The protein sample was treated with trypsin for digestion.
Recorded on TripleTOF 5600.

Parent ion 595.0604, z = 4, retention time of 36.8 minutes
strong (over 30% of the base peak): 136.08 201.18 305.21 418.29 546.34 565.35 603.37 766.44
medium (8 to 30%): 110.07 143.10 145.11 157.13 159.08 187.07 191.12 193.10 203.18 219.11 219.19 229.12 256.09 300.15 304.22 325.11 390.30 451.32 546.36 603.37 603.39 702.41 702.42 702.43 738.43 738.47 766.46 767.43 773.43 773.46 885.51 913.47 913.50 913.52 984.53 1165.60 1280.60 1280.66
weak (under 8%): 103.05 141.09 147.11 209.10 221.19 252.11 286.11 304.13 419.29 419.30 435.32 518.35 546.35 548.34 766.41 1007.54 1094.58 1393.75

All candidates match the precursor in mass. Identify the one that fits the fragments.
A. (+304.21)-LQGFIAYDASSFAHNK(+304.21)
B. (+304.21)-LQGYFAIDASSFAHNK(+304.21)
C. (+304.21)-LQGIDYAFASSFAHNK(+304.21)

(+304.21)-LQGYFAIDASSFAHNK(+304.21), listed as B. Totals of matched b and y ions: 11 for A, 15 for B and 10 for C.

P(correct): 0.99
Annotation: 110.07 -> immonium H | 136.08 -> immonium Y | 159.08 -> internal AS | 187.07 -> internal DA | 191.12 -> internal FA-CO | 209.10 -> internal AH | 219.11 -> internal FA | 229.12 -> internal ID | 252.11 -> internal HN | 300.15 -> internal AID | 305.21 -> whole tag | 390.30 -> a(1) | 418.29 -> b(1) | 419.30 -> b(1) iso1 | 451.32 -> y(1) | 518.35 -> a(2) | 546.35 -> b(2) | 548.34 -> y(2)-NH3 | 565.35 -> y(2) | 603.37 -> b(3) | 702.42 -> y(3) | 738.43 -> a(4) | 766.44 -> b(4) | 767.43 -> b(4) iso1 | 773.46 -> y(4) | 885.51 -> a(5) | 913.50 -> b(5) | 984.53 -> b(6) | 1007.54 -> y(6) | 1094.58 -> y(7) | 1165.60 -> y(8) | 1280.66 -> y(9) | 1393.75 -> y(10)